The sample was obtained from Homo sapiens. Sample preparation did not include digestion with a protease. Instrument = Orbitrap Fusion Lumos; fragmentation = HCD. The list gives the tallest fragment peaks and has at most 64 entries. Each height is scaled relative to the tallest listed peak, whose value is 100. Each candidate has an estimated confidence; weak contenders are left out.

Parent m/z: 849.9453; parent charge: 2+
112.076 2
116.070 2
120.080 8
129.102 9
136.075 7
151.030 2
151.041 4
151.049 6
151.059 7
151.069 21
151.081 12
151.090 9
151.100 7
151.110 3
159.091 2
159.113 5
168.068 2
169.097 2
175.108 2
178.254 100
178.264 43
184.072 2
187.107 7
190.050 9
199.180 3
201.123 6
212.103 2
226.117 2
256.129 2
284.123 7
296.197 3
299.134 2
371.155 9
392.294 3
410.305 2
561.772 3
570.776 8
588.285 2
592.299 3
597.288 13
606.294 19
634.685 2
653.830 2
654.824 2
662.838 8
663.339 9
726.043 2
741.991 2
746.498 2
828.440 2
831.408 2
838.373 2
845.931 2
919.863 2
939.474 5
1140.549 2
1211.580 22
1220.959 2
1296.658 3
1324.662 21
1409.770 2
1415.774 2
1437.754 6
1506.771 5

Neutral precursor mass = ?
1697.876 Da, the result of (m/z minus 1.00728) times 2.

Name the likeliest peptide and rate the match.
1) DPASPLRMANSALISVG, 99%

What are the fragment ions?
- y2, 175.108
- y14, 1415.774
- b3, 284.123
- b4, 371.155
- b9, 939.474
- b11, 1140.549
- b11 2+, 570.776
- b12, 1211.580
- b12 2+, 606.294
- b13, 1324.662
- b13 2+, 662.838
- b14, 1437.754
- b11-H2O 2+, 561.772
- b12-H2O 2+, 597.288
- b13-H2O 2+, 653.830
- b15-H2O, 1506.771
- a3, 256.129
- b13 2+ isotope, 663.339